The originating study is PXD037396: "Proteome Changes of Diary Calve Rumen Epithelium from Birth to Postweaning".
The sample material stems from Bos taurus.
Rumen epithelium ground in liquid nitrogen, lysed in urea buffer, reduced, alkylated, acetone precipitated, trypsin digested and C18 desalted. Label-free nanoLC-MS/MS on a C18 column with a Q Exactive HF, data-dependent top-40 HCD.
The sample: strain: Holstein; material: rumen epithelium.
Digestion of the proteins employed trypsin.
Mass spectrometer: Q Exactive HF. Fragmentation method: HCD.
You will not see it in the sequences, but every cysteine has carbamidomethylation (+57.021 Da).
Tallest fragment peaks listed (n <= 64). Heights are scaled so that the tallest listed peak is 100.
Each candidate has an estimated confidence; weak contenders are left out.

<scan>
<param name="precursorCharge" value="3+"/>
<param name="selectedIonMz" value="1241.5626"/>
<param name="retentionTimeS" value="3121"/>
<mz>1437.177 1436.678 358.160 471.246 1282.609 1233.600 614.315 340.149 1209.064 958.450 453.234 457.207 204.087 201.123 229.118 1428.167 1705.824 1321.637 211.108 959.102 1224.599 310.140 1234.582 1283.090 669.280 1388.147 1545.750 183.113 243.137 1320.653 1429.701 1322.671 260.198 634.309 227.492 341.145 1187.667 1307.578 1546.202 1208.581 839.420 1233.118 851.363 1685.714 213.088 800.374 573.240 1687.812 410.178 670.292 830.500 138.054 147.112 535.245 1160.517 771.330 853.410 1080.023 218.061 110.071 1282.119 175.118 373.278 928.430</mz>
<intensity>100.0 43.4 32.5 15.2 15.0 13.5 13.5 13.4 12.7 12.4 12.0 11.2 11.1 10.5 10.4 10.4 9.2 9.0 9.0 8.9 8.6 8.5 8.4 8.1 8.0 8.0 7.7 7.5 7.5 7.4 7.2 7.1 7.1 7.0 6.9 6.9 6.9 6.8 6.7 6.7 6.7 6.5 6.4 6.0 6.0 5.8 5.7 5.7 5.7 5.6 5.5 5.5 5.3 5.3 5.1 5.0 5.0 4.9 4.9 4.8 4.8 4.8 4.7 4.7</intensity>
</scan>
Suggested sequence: EVELYGCPPDFPDEEEEEEEINDKTENIIIK 90%
Modifications: only the fixed ones | Theoretical neutral mass: 3721.6717 Da | Intensity explained: 53% | Bond coverage: 13 of 30 | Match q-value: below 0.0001 | Species: Bos taurus | Neutral mass: 3721.666 Da
Fragment ions: {"147.112": "y_1", "201.123": "a_2", "211.108": "b_2-H2O", "229.118": "b_2", "260.198": "y_2", "310.140": "int(PPD)", "340.149": "b_3-H2O", "358.160": "b_3", "373.278": "y_3", "453.234": "b_4-H2O", "457.207": "int(PPDF)", "471.246": "b_4", "634.309": "b_5", "830.500": "y_7", "851.363": "b_7", "1187.667": "y_10", "1208.581": "y_20^2+", "1282.119": "y_21^2+", "1307.578": "b_11", "1388.147": "y_23^2+", "1428.167": "y_24-NH3^2+", "1436.678": "y_24^2+", "1437.177": "y_24^2+ M+1"}